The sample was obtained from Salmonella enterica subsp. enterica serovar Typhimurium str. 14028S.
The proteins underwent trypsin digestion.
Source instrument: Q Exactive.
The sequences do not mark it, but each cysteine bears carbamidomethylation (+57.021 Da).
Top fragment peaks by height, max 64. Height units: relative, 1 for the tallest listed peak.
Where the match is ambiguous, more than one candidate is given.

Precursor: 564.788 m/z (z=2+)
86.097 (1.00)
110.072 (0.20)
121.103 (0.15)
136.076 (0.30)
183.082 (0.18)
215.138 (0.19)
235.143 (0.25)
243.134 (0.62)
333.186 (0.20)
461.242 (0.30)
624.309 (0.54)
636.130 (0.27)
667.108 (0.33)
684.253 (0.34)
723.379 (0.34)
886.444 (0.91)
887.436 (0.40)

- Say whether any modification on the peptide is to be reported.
  No modification to report.

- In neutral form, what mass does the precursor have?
  With 1.00728 as the proton mass, (m/z − 1.00728) × 2 = 1127.561 Da.

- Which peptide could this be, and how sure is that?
  - IEYVYQSAR [99%]

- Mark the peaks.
  333.186 -> y3+; 461.242 -> y4+; 624.309 -> y5+; 723.379 -> y6+; 886.444 -> y7+; 243.134 -> b2+; 215.138 -> a2+; 86.097 -> immonium L/I; 136.076 -> immonium Y

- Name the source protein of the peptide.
  Glucose-1-phosphatase (agp, O33921, Salmonella typhimurium), residues 359 to 367; it is shared, with other genes numbering 33.